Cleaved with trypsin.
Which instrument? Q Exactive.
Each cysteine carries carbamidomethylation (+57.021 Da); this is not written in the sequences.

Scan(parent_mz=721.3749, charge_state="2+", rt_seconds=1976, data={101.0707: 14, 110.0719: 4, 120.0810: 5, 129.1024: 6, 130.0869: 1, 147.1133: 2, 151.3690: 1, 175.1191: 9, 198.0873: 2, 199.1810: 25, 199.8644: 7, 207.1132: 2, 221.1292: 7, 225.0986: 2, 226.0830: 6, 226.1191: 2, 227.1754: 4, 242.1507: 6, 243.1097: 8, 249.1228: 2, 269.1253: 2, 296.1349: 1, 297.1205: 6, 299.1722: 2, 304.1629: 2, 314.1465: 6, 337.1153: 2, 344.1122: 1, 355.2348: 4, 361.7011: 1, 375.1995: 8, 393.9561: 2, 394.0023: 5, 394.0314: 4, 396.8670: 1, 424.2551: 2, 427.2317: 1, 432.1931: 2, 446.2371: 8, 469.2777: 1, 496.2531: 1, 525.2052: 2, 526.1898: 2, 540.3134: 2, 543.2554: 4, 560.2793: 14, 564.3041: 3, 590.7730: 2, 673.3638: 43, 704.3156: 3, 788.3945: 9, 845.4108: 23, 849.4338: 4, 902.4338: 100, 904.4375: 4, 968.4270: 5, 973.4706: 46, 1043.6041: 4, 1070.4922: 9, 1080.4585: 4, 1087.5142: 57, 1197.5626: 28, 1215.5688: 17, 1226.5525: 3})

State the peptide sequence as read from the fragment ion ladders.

Precursor m/z = 721.3749, charge = 2+, neutral mass = 1440.735 Da.

The y series is read from the C-terminus and starts from water plus a proton (19.018):
y1 175.1191: +156.1013 = R
y2 304.1629: +129.0438 = E
y3 375.1995: +71.0366 = A
y4 446.2371: +71.0376 = A
y5 560.2793: +114.0422 = N
y6 673.3638: +113.0845 = L/I
y7 788.3945: +115.0307 = D
y8 845.4108: +57.0163 = G
y9 902.4338: +57.0230 = G
y10 973.4706: +71.0368 = A
y11 1087.5142: +114.0436 = N
y12 1215.5688: +128.0546 = Q
The whole peptide (MH+) lies 226.17 above the last y ion, matching tentatively L/I + L/I

Series: b; read from: N-terminus; start: a proton (1.007):
b2 227.1754: +226.1681 = tentatively L/I + L/I
b3 355.2348: +128.0594 = Q
b4 469.2777: +114.0429 = N
b5 540.3134: +71.0357 = A

So far the sequence reads [226.1681 Da]QNAGGDLNAAER, with masses in place of the unread parts. Each L may be isoleucine.

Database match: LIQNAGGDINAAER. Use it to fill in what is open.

LI weighs 226.168, for the gap of 226.1681.
Its calculated mass is 1440.732 Da, and the precursor gives 1440.735.

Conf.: confident
Peak annotations:
- Q immonium, 101.07
- y1+, 175.12
- a2+, 199.18
- b2+, 227.18
- internal IQ, 242.15
- internal QN, 243.11
- internal INA, 299.17
- y2+, 304.16
- internal QNA, 314.15
- b3+, 355.23
- y3+, 375.20
- internal IQNA, 427.23
- y4+, 446.24
- b4+, 469.28
- b5+, 540.31
- y5-NH3+, 543.26
- y5+, 560.28
- y6+, 673.36
- y7+, 788.39
- y8+, 845.41
- y9+, 902.43
- y10+, 973.47
- y11-NH3+, 1070.49
- y11+, 1087.51
- y12-H2O+, 1197.56
- y12+, 1215.57